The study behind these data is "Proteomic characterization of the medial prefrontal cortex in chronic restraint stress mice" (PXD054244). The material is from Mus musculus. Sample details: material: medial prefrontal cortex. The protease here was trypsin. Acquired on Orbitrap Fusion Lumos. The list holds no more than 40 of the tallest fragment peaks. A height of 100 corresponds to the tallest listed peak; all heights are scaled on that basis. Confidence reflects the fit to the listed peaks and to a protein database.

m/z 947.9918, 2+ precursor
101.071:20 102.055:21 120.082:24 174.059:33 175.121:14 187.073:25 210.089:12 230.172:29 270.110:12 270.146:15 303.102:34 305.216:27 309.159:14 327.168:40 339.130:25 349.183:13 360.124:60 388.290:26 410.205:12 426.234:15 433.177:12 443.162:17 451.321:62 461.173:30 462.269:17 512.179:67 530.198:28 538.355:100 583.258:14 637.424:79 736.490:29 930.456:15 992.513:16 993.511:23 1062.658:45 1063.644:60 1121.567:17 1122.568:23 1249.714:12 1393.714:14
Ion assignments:
101.07: imm(Q)
102.06: imm(E)
174.06: b1+
187.07: EG internal
303.10: b2+
305.22: tag ion
309.16: PTQ-H2O internal
327.17: PTQ internal
360.12: b3+
426.23: PTQV internal
433.18: a4+
443.16: b4-H2O+
451.32: y1+
461.17: b4+
530.20: b5-H2O+
538.36: y2+
637.42: y3+
736.49: y4+
1062.66: y7+
Candidate: [Acetyl]-MEGTSVGEPTQVVSK[TMTpro]
Conf.: 99%
Modified residues: acetylation on the N-terminus and a TMTpro tag on K15
Elemental formula: C74[13C]7H136N18[15N]2O29S
Error: +0.6 ppm
Matched intensity: 60%
Cleavages seen: 9 of 14
Observed mass: 1893.969 Da
Order not shown by the fragments: S5-E8, P9-Q11